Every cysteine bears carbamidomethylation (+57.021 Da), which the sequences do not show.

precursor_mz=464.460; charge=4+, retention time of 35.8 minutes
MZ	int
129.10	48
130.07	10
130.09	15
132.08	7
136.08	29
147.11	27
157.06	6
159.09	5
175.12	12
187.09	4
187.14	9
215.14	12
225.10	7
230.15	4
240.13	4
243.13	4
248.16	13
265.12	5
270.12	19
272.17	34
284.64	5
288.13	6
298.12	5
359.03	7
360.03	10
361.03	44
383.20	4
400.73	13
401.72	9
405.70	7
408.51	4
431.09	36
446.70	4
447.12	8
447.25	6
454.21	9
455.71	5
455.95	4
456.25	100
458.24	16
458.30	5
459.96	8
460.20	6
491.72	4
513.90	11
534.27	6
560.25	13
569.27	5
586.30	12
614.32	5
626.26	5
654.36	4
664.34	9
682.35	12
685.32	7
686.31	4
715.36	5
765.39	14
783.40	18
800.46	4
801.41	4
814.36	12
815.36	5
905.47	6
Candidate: EWYEKHGN(+0.98)SHQGEPR [probable, 95%]
Calculated mass: 1853.8081 Da
Intensity explained: 25%
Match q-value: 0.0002
From protein: Keratin, type I cytoskeletal 10 (KRT10, P13645)
Location: 180-194
Taxon: Homo sapiens
Measured neutral mass: 1853.811 Da
Order not shown by the fragments: E1-W2, Y3-K5, G7-N8, S9-H10, G12-E13
Annotation: 272.17 -> y2; 136.08 -> immonium Y; 458.24 -> y4; 560.25 -> y10^2; 586.30 -> y5; 175.12 -> y1; 513.90 -> y13^3; 454.21 -> y8-H2O^2; 459.96 -> precursor-H2O^4; 405.70 -> y7^2; 460.20 -> precursor-NH3^4; 288.13 -> a2; 284.64 -> y5-H2O^2; 626.26 -> b10-H2O^2; 298.12 -> b2-H2O; 159.09 -> immonium W; 569.27 -> y5-NH3; 491.72 -> y9^2

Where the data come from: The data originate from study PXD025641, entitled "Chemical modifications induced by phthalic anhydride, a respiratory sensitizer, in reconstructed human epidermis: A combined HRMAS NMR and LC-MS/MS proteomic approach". The sample material stems from Homo sapiens. Sample conditions: material: reconstructed human epidermis. Proteolytic enzyme: trypsin. Instrument: Q Exactive HF.